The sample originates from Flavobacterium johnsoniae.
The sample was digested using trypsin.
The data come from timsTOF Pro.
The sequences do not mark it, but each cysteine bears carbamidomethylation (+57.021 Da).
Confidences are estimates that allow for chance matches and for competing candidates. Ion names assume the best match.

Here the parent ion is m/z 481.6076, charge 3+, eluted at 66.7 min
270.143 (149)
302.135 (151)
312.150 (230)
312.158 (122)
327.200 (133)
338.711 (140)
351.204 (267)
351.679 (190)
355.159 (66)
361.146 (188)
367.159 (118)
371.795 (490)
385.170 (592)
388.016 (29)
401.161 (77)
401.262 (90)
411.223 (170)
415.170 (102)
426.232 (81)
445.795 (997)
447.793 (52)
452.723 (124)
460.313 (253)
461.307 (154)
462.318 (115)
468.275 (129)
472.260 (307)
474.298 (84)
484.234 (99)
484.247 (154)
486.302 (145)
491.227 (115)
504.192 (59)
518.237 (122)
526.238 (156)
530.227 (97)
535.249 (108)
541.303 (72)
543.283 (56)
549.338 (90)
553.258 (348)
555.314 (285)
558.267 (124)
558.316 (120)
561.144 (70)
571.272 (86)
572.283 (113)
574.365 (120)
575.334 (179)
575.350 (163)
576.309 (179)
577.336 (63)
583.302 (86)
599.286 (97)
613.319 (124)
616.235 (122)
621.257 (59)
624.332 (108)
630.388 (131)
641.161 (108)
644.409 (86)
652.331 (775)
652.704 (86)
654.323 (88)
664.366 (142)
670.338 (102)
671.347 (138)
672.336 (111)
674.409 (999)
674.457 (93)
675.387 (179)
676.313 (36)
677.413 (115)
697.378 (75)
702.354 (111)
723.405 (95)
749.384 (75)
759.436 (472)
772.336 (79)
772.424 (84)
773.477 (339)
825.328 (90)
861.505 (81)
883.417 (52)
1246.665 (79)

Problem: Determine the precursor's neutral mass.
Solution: First m/z − 1.00728, then × 3: 1441.801 Da.

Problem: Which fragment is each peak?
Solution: internal-PTA (270.143); internal-DVS (302.135); b4-H2O (351.204); internal-PTAD (385.170); y4 (460.313); b5 (484.234); a6 (555.314); y5-NH3 (558.316); internal-PTADVS (571.272); y5 (575.334); b6 (583.302); b7-H2O (652.331); b7 (670.338); y6 (674.409); y7 (773.477); y12 (1246.665)

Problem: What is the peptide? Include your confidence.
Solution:
  VPTADVSVVDLTVK, 99%

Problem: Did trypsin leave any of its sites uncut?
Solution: Zero.

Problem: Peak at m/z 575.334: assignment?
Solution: mz=575.334; ion=y5; description=the last 5 residues (DLTVK), charge 1+